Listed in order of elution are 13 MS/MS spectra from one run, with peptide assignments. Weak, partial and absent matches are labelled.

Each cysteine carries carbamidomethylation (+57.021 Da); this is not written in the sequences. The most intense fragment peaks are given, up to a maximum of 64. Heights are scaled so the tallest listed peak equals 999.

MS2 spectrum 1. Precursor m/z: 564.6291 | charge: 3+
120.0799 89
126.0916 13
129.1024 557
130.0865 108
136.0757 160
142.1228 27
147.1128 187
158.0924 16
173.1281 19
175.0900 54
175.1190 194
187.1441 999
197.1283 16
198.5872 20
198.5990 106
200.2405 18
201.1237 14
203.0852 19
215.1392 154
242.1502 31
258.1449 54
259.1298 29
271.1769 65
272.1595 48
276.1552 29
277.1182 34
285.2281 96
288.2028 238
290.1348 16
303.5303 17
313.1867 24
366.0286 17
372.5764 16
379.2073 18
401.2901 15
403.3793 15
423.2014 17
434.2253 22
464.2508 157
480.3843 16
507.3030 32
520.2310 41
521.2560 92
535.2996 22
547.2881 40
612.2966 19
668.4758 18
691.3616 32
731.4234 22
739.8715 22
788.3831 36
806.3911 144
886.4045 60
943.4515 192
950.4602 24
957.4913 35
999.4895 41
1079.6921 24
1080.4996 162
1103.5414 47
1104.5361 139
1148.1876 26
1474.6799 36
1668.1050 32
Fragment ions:
147.1128	y1 +K
276.1552	y2 +E
434.2253	y4 +GT
521.2560	y5 +S
691.3616	y7 +AV
806.3911	y8 +D
943.4515	y9 +H
1080.4996	y10 +H
215.1392	b2 +TL
272.1595	b3 +G
129.1024	y1-H2O
130.0865	y1-NH3
258.1449	y2-H2O
259.1298	y2-NH3
788.3831	y8-H2O
197.1283	b2-H2O
731.4234	b7-H2O
187.1441	a2
242.1502	internal LQ
379.2073	internal LQH
423.2014	internal HDAV
Best hit: TLGVLQHHDAVSGTEK
P(correct): 0.99

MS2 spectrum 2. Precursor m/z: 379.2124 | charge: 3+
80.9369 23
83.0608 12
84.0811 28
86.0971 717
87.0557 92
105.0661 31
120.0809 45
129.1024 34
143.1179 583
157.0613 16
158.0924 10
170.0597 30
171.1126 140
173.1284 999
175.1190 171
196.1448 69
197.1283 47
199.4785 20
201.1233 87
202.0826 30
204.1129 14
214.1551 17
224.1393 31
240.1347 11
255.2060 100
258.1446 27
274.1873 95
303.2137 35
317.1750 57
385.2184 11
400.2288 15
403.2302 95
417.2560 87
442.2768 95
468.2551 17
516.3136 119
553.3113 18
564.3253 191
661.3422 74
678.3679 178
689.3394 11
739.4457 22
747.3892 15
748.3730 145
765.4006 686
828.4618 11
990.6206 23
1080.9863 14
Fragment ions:
175.1190	y1 +R
303.2137	y2 +K
417.2560	y3 +N
564.3253	y4 +F
678.3679	y5 +N
765.4006	y6 +S
468.2551	y8^2 +GL
201.1233	b2 +SI
258.1446	b3 +G
158.0924	y1-NH3
400.2288	y3-NH3
661.3422	y5-NH3
747.3892	y6-H2O
748.3730	y6-NH3
240.1347	b3-H2O
173.1284	a2
143.1179	internal IG-CO
171.1126	internal IG
202.0826	internal SN
84.0811	imm K-NH3
86.0971	imm L/I
87.0557	imm N
120.0809	imm F
Best hit: SIGLSNFNKR
P(correct): 0.99

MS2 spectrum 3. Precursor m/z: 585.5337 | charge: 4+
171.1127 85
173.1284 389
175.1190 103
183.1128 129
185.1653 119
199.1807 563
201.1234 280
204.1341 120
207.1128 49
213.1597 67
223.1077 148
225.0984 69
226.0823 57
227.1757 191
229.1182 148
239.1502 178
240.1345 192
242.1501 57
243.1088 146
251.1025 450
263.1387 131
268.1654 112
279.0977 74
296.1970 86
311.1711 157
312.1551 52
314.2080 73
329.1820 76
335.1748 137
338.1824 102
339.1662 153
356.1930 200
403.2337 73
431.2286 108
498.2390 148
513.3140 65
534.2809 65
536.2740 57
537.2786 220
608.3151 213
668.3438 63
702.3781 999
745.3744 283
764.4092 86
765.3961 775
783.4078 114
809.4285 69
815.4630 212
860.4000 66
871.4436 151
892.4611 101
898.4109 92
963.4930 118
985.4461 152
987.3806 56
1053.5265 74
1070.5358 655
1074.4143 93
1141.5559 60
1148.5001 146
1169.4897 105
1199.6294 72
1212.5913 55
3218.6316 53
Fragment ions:
204.1341	y2 +GK
335.1748	y3 +M
498.2390	y4 +Y
668.3438	y6 +GI
765.3961	y7 +P
963.4930	y9 +PT
229.1182	b2 +ID
201.1234	a2
Best hit: IDYSYTERPHNPTPGIYMGK
P(correct): 0.90
Probably co-isolated: LISIQKPIDHASAFGR [z=3] - y1 175.1190, b2 227.1757, b3 314.2080, y5 537.2786, y6 608.3151, y7 745.3744, y8 860.4000, y10 1070.5358

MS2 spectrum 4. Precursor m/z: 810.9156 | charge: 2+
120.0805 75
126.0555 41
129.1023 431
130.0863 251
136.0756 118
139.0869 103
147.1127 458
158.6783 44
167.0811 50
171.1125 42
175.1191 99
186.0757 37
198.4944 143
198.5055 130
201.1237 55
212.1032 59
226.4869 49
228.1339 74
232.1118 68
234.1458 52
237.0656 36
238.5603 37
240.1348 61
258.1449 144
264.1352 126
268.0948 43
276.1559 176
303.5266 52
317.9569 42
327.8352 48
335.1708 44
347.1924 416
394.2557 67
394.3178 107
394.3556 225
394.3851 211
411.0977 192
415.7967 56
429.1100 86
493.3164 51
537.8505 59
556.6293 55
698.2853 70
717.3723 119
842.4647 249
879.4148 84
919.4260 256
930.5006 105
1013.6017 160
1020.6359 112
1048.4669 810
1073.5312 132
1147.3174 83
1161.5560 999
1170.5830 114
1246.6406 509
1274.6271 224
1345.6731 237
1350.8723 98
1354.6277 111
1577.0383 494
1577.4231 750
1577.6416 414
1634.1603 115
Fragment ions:
147.1127	y1 +K
276.1559	y2 +E
347.1924	y3 +A
717.3723	b6
919.4260	b8 +SD
1048.4669	b9 +E
1161.5560	b10 +L
1274.6271	b11 +I
1345.6731	b12 +A
129.1023	y1-H2O
130.0863	y1-NH3
258.1449	y2-H2O
1246.6406	a11
120.0805	imm F
Best hit: RNIFGESDELIAEK
P(correct): 0.99

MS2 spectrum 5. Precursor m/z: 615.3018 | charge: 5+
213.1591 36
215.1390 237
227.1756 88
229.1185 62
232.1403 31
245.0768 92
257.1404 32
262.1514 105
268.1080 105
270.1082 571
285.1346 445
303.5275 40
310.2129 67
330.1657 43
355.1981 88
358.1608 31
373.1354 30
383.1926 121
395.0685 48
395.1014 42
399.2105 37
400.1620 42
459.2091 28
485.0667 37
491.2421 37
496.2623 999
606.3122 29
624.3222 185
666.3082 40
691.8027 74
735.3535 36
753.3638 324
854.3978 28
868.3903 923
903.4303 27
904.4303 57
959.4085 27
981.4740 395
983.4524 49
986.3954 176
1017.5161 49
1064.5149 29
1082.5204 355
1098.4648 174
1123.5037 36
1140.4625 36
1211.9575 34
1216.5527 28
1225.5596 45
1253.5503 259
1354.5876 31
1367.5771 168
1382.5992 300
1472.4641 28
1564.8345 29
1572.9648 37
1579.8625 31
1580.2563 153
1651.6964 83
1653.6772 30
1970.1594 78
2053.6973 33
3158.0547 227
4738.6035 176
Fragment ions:
262.1514	y2 +SR
399.2105	y3 +H
496.2623	y4 +P
624.3222	y5 +Q
753.3638	y6 +E
868.3903	y7 +D
981.4740	y8 +L
491.2421	y8^2
1082.5204	y9 +T
285.1346	b2 +FH
400.1620	b3 +D
986.3954	b8
1140.4625	b10 +PG
1253.5503	b11 +L
1382.5992	b12 +E
691.8027	b12^2
1651.6964	b15 +PGD
606.3122	y5-H2O
735.3535	y6-H2O
1064.5149	y9-H2O
257.1404	a2
1225.5596	a11
215.1390	internal IT
227.1756	internal LI
229.1185	internal DL
245.0768	internal DE
270.1082	internal PGD
330.1657	internal TLD
358.1608	internal LDE
373.1354	internal DEQ
383.1926	internal PGDL
459.2091	internal TLDE
Best hit: FHDEGDREPGLEPGDLIITLDEQPHSR
P(correct): 0.99

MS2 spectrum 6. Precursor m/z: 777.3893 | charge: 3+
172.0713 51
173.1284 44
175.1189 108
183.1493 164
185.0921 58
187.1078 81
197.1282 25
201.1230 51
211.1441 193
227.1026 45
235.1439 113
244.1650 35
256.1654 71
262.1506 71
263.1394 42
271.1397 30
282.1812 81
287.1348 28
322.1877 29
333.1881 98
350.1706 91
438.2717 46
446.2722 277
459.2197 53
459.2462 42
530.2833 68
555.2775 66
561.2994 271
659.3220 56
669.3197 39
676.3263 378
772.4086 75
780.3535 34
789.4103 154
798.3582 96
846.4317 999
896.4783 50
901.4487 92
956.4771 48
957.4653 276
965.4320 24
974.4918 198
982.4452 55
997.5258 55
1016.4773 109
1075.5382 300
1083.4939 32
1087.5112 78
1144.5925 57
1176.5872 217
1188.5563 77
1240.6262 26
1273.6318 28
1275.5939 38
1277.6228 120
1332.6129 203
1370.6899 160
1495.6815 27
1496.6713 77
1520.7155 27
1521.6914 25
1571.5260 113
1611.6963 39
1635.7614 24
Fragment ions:
175.1189	y1 +R
262.1506	y2 +S
333.1881	y3 +A
446.2722	y4 +L
561.2994	y5 +D
676.3263	y6 +D
789.4103	y7 +L
846.4317	y8 +G
974.4918	y9 +Q
1075.5382	y10 +T
1176.5872	y11 +T
1277.6228	y12 +T
1520.7155	y14 +NE
256.1654	b3 +GVV
956.4771	y9-H2O
957.4653	y9-NH3
183.1493	internal PL-CO
197.1282	internal VP
211.1441	internal PL
282.1812	internal PLA
287.1348	internal TQG
555.2775	internal PLAGTD
Best hit: GVVPLAGTDNETTTQGLDDLASR
P(correct): 0.99
Probably co-isolated: SVYVGNVDYGSTADELEAHFR [z=3] - b2 187.1078, y2 322.1877, b3 350.1706, y3 459.2462, y4 530.2833, y5 659.3220, y6 772.4086, y7 901.4487, y8 1016.4773, y9 1087.5112, y11 1275.5939, y12 1332.6129, y13 1495.6815

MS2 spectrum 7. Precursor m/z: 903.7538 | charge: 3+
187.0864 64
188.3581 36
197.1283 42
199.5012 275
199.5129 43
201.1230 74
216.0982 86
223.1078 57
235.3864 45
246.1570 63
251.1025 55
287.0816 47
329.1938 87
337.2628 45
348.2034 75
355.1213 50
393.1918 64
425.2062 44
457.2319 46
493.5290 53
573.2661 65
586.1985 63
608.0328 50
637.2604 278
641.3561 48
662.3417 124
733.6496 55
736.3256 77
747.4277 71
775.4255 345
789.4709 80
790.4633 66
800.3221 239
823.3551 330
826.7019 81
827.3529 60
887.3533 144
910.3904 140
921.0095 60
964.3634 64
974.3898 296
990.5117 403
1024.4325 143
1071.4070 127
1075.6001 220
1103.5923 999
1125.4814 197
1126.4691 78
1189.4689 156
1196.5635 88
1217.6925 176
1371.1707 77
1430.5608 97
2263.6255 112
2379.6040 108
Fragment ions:
246.1570	y2 +AR
393.1918	y3 +M(ox)
637.2604	y5 +ED
800.3221	y6 +Y
887.3533	y7 +S
974.3898	y8 +S
1189.4689	y10 +TN
662.3417	b6
775.4255	b7 +I
990.5117	b10 +SAG
1103.5923	b11 +L
329.1938	y3-CH4SO
573.2661	y5-CH4SO
736.3256	y6-CH4SO
823.3551	y7-CH4SO
910.3904	y8-CH4SO
1024.4325	y9-CH4SO
1071.4070	y9-NH3
1125.4814	y10-CH4SO
747.4277	a7
1075.6001	a11
201.1230	internal IS
216.0982	internal TN
223.1078	internal SY-CO
251.1025	internal SY
348.2034	internal PLH
Best hit: AGWPLHISAGLIGSCTNSSYEDM(ox)AR
P(correct): 0.90

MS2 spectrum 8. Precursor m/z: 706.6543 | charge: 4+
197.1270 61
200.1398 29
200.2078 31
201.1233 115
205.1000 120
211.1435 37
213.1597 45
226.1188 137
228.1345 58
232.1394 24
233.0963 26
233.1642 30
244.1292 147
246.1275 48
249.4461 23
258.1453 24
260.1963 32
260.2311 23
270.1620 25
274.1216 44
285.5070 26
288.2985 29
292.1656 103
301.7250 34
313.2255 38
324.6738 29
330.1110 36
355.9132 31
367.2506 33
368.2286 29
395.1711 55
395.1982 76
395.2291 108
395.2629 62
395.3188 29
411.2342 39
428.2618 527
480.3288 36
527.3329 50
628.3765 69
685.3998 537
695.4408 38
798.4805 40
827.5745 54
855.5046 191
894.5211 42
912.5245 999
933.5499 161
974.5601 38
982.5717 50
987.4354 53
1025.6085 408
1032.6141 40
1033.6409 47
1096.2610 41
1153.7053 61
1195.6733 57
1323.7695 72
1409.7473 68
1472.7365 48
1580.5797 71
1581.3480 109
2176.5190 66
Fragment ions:
232.1394	y2 +GR
428.2618	y4 +PV
527.3329	y5 +V
628.3765	y6 +T
685.3998	y7 +G
798.4805	y8 +I
855.5046	y9 +G
912.5245	y10 +G
1025.6085	y11 +I
1153.7053	y12 +K
233.0963	b2 +MT
411.2342	y4-NH3
894.5211	y10-H2O
982.5717	y19-H2O^2
330.1110	b3-H2O
205.1000	a2
197.1270	internal VP
201.1233	internal TV
211.1435	internal PL
228.1345	internal IGG
244.1292	internal DK
258.1453	internal GTV
292.1656	internal YK
480.3288	internal PLRI
Best hit: MTDKPLRIPLQDVYKIGGIGTVPVGR
P(correct): 0.90

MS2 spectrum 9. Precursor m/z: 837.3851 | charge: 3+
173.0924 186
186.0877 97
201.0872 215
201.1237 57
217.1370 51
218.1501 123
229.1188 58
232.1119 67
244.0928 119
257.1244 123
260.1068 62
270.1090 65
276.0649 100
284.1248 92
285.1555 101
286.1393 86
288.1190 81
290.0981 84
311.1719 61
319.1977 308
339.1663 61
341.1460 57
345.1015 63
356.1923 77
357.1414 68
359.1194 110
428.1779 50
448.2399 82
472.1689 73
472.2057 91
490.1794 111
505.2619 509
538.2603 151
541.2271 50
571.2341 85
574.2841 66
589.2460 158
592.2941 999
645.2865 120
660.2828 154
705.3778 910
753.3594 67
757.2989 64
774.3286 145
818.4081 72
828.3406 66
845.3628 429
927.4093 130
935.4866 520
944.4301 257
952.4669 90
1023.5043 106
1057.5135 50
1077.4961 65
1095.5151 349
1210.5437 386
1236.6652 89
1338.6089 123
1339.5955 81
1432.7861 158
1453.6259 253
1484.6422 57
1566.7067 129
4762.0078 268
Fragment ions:
218.1501	y2 +AK
319.1977	y3 +T
448.2399	y4 +E
505.2619	y5 +G
592.2941	y6 +S
705.3778	y7 +L
935.4866	y9 +VM
1095.5151	y10 +C
1210.5437	y11 +D
1338.6089	y13 +GA
1453.6259	y14 +D
1566.7067	y15 +L
201.0872	b2 +AE
288.1190	b3 +S
490.1794	b5 +SD
589.2460	b6 +V
660.2828	b7 +A
774.3286	b8 +N
845.3628	b9 +A
944.4301	b10 +V
1057.5135	b11 +L
201.1237	y2-NH3
574.2841	y6-H2O
818.4081	y8-H2O
270.1090	b3-H2O
357.1414	b4-H2O
472.1689	b5-H2O
571.2341	b6-H2O
757.2989	b8-NH3
828.3406	b9-NH3
927.4093	b10-NH3
173.0924	a2
186.0877	internal AN
229.1188	internal LD
232.1119	internal CV-CO
244.0928	internal DGA
257.1244	internal ANA
260.1068	internal CV
276.0649	internal DC
285.1555	internal VAN
286.1393	internal DVA
290.0981	internal SSD
356.1923	internal VANA
359.1194	internal DGAD
Best hit: AESSDVANAVLDGADCVMLSGETAK
P(correct): 0.99

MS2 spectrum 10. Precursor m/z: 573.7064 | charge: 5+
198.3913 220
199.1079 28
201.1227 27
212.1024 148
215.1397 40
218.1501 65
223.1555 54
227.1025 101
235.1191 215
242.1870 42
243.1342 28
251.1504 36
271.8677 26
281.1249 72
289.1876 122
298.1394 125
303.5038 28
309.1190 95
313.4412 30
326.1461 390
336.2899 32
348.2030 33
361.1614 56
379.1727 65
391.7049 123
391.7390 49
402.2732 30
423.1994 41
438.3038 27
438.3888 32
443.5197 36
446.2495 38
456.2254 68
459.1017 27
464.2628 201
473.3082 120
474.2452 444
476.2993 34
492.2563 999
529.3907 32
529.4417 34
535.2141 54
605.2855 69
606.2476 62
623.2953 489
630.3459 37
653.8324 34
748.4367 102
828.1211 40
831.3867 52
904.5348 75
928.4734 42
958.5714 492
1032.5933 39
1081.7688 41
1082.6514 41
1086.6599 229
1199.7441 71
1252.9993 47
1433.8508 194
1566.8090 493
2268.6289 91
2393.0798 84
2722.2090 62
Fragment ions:
218.1501	y2 +AK
289.1876	y3 +A
402.2732	y4 +I
473.3082	y5 +A
748.4367	y7 +FQ
958.5714	y9 +PI
1086.6599	y10 +K
1199.7441	y11 +I
1433.8508	y13 +PH
379.1727	b4
492.2563	b5 +L
623.2953	b6 +M
201.1227	y2-NH3
361.1614	b4-H2O
474.2452	b5-H2O
605.2855	b6-H2O
464.2628	a5
199.1079	internal PE-CO
212.1024	internal NP
223.1555	internal HI-CO
227.1025	internal PE
235.1191	internal PH
242.1870	internal IK
251.1504	internal HI
298.1394	internal PEA
326.1461	internal PGGN
348.2030	internal PHI
423.1994	internal PGGNP
476.2993	internal PHIK
Best hit: HGPSLMPGGNPEAWPHIKPIFQAIAAK
P(correct): 0.90

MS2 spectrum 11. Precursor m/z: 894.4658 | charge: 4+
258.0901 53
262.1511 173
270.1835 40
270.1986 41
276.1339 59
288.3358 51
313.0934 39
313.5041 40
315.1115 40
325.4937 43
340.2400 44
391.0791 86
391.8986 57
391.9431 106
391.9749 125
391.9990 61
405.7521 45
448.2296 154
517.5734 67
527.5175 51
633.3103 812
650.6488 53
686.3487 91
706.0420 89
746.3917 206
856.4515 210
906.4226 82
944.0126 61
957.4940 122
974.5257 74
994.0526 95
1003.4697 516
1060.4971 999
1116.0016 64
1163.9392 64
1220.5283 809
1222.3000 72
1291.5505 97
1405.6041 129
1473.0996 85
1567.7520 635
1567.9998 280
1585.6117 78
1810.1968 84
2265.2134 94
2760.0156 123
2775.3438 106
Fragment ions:
262.1511	y2 +SR
448.2296	y3 +W
633.3103	y5 +GQ
746.3917	y6 +I
906.4226	y7 +C
1003.4697	y8 +P
1060.4971	y9 +G
1220.5283	y10 +C
1291.5505	y11 +A
1405.6041	y12 +N
686.3487	b6
856.4515	b8 +GI
957.4940	b9 +T
944.0126	b18^2
258.0901	internal PC
276.1339	internal FQ
315.1115	internal CGP
Best hit: ATIERDGITKIFQSIGGVVLANACGPCIGQWSR
P(correct): 0.90

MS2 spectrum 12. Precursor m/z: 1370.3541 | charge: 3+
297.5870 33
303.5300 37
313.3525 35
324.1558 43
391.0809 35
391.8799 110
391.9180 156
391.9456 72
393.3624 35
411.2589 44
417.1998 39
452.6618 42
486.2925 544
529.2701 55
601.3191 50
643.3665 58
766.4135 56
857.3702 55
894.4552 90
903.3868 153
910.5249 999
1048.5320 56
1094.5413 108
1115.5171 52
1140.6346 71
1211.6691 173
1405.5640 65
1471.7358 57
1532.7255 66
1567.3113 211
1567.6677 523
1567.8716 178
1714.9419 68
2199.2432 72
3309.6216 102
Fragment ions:
486.2925	y4
601.3191	y5 +D
910.5249	y8 +PLV
1140.6346	y10 +MV
1211.6691	y11 +A
643.3665	b6
411.2589	b4-H2O
324.1558	internal PPE
417.1998	internal TTVD
Best hit: LITTVDPTGEFQQDPPELSQLEAECVAMVPLVDPELK
P(correct): 0.60

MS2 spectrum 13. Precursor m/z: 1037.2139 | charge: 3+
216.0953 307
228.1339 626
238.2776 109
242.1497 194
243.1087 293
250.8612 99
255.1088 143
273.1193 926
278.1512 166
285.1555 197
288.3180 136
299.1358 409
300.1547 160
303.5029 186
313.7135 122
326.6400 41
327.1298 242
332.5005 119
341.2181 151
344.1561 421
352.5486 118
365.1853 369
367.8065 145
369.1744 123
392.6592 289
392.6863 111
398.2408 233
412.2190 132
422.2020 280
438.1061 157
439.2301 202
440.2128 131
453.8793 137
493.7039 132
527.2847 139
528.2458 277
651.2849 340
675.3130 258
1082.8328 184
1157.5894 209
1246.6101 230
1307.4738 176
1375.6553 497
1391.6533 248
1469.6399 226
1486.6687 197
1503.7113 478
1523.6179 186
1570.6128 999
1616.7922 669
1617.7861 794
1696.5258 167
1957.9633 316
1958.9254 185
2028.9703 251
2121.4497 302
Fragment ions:
278.1512	y2 +MK
365.1853	y3 +S
528.2458	y4 +Y
675.3130	y5 +F
1246.6101	y10
1375.6553	y11 +E
1503.7113	y12 +Q
1616.7922	y13 +I
1958.9254	y16 +DQV
216.0953	b2 +TN
273.1193	b3 +G
344.1561	b4 +A
1486.6687	y12-NH3
255.1088	b3-H2O
327.1298	b4-NH3
439.2301	b5-H2O
440.2128	b5-NH3
242.1497	internal GAL
243.1087	internal NGA
285.1555	internal NLG
300.1547	internal LAD
341.2181	internal LIN
398.2408	internal INLG
1617.7861	y13 iso1
Best hit: TNGALINLGILADQVIQESNKLEFYSMK
P(correct): 0.90

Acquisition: The sample originates from Schistosoma mansoni. Experimental condition: material: esophageal fragment; time: adult, 45 days after mouse infection. The sample was digested using trypsin.